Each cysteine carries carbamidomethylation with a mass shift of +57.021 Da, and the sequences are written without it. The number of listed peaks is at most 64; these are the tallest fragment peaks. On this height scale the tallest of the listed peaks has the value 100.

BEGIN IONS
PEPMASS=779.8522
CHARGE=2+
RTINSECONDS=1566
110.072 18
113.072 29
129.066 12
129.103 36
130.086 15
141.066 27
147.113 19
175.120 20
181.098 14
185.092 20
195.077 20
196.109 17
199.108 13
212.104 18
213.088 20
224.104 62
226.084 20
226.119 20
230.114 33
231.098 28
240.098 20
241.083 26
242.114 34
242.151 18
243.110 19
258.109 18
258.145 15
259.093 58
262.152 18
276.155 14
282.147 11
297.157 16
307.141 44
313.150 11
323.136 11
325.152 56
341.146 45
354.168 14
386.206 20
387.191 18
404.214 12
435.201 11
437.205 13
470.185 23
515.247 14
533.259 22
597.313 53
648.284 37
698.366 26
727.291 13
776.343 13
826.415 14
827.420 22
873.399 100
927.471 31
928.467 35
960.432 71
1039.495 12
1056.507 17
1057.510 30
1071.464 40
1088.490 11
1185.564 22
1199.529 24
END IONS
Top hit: [Carbamyl]-PTTQQSPQDEQEK
Confidence: secure, 99%
Modifications: carbamylation on the N-terminus | Chemical formula: C62H99N19O28 | Precursor error: -0.5 ppm | Matched intensity: 56% | Backbone bonds with an ion: 11 of 12 | From protein: Vacuolar protein sorting-associated protein 35 (VPS35, Q96QK1) | Protein's organism: Homo sapiens | Precursor neutral mass: 1557.690 Da | Stretches of unproven order: T3-Q4
Annotation:
y7: 873.399
y8: 960.432
b2-H2O: 224.104
b3-H2O: 325.152
internal-PQD: 341.146
y9-NH3: 1071.464
y5: 648.284
y1-H2O: 129.103
b2: 242.114
internal-TQ: 230.114
a1: 113.072
b1: 141.066
y10-NH3: 1199.529
y4: 533.259
internal-PQ: 226.119
internal-EQ-H2O: 240.098
internal-SP: 185.092
y3-H2O: 386.206
y1: 147.113
internal-TQ-H2O: 212.104
internal-EQ: 258.109
y3-NH3: 387.191
y1-NH3: 130.086
y2-H2O: 258.145
y4-H2O: 515.247
y2: 276.155
y6: 776.343
y7²⁺: 437.205
internal-PQDEQE: 727.291
y3: 404.214
y9: 1088.490
internal-QSP: 313.150

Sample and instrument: The material is from Homo sapiens. Experimental condition: method: shotgun proteomics, Q Exactive. The digesting enzyme was trypsin. The technique used to fragment the peptides was HCD.